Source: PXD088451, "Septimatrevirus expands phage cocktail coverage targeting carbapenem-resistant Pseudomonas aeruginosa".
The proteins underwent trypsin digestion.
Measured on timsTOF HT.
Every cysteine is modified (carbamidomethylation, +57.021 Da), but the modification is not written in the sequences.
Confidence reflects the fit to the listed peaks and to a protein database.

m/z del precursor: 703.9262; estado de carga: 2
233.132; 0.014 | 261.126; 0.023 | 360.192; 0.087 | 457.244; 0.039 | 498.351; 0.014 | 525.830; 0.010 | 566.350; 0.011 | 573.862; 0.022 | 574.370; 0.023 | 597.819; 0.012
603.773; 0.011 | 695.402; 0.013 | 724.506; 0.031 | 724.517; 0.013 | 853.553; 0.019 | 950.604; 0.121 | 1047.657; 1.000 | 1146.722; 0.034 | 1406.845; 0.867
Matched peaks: y6 724.506; y7 +E 853.553; y8 +P 950.604; y9 +P 1047.657; y10 +V 1146.722; y10²⁺ 573.862; b2 +YP 261.126; b3 +V 360.192; b4 +P 457.244; a2 233.132; precursor-NH3²⁺ 695.402; precursor 1406.845
Top candidate: YPVPPELLLPLR, probability 0.90
Calculated monoisotopic mass: 1405.8333 Da